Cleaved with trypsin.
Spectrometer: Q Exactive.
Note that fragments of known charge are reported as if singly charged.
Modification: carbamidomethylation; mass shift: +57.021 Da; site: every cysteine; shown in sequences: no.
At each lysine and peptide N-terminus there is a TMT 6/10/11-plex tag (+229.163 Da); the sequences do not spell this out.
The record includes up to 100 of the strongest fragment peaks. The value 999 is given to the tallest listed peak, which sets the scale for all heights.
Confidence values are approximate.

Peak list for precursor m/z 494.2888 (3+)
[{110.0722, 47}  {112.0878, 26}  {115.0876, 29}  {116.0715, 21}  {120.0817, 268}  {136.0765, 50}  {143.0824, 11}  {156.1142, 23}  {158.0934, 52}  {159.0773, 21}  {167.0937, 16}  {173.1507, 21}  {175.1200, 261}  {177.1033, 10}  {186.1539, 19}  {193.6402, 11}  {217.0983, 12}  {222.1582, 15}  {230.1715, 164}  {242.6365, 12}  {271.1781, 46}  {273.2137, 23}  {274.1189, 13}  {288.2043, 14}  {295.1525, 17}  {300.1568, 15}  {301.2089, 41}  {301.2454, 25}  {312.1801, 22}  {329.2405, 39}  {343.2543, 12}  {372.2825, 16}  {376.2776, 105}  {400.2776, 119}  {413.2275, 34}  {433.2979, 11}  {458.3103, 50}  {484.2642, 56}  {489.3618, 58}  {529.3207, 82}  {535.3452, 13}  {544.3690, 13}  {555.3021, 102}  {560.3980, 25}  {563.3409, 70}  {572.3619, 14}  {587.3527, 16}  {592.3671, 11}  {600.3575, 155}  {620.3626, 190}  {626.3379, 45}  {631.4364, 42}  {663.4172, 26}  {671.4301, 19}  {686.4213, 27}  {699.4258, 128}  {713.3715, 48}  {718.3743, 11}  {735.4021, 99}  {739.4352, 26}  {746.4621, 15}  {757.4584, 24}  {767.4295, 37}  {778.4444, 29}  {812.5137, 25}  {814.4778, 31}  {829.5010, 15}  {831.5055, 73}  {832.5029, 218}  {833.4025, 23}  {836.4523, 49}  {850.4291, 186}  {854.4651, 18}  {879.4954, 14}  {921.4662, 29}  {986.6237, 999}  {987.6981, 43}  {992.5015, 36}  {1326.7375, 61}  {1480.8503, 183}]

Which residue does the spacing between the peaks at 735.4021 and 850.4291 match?
The residue mass of aspartate (D) is 115.0269, which matches the gap of 115.0270.

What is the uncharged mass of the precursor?
With 1.00728 as the proton mass, (m/z − 1.00728) × 3 = 1479.845 Da.

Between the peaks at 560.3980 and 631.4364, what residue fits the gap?
They sit 71.0384 apart, and that matches alanine (A) (residue mass 71.0371).

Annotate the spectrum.
y1 +K: 376.2776
y2 +L: 489.3618
y3 +A: 560.3980
y4 +A: 631.4364
y5 +D: 746.4621
b1++ +R: 193.6402
b4 +SFD: 735.4021
b5 +D: 850.4291
b6 +A: 921.4662
b7 +A: 992.5015
b4-NH3: 718.3743
b5-NH3: 833.4025
precursor: 1480.8503
imm. R-NH3: 112.0878
imm. F: 120.0817
intact tag: 230.1715

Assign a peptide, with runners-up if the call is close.
RSFDDAALK - 99%

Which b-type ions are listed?
b1, b4, b5, b6 and b7.